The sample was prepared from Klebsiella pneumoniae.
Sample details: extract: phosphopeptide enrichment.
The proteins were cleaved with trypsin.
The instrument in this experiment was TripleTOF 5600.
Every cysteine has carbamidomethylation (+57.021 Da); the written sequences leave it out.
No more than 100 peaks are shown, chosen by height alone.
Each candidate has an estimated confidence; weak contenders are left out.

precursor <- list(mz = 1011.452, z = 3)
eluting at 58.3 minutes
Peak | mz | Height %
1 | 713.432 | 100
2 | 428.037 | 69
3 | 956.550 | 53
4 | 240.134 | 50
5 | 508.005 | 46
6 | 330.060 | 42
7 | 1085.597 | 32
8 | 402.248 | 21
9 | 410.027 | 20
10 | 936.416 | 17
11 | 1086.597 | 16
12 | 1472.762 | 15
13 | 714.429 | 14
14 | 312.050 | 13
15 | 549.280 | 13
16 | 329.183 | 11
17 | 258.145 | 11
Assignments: 402.248: y3, 713.432: y6, 956.550: y9, 1085.597: y10, 1472.762: y13, 240.134: ISG-H2O internal, 258.145: ISG internal, 714.429: y6 isotope, 1086.597: y10 isotope
Proposed sequence: SCGHCDACISGNQINCLEGSVPTILNR (60%)
Precursor neutral mass: 3031.334 Da